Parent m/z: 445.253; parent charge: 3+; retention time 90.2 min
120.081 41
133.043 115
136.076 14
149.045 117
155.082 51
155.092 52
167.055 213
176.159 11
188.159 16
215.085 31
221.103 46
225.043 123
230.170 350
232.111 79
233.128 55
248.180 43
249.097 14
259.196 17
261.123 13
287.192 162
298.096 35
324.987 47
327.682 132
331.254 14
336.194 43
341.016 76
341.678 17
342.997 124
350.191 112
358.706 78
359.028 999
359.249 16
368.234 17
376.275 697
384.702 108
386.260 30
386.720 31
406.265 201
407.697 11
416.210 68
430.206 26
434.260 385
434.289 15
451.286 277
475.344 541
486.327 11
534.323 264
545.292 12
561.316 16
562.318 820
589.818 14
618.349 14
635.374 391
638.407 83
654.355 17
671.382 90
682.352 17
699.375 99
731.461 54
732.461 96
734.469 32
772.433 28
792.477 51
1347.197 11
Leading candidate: [+229.1629]-GFQHC[+57.0215]VK[+229.1629]
Confidence: confident, 99%
Explained intensity: 58%
Observed mass: 1332.737 Da
Order not shown by the fragments: none
Peak labels: [(120.081, "imm F"), (133.043, "imm C(cam)"), (230.170, "cleaved tag"), (259.196, "a1"), (287.192, "b1"), (298.096, "int(HC[+57.0215])"), (341.678, "b4-NH3++"), (350.191, "b4++"), (359.249, "y1-NH3"), (376.275, "y1"), (386.720, "y4++"), (406.265, "a2"), (430.206, "b5++"), (434.260, "b2"), (475.344, "y2"), (534.323, "a3"), (545.292, "b3-NH3"), (562.318, "b3"), (618.349, "y3-NH3"), (635.374, "y3"), (671.382, "a4"), (682.352, "b4-NH3"), (699.375, "b4"), (772.433, "y4")]

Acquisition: The sample was sourced from Homo sapiens. Sample details: material: lung tissue; clinical group: never-smoker lung adenocarcinoma without EGFR or ALK alteration; extract: tryptic peptides, high-pH reversed-phase fraction, global proteome; fraction: 11. Digestion enzyme: trypsin. The peptide ions were fragmented by HCD; the mass spectrometer was Q Exactive.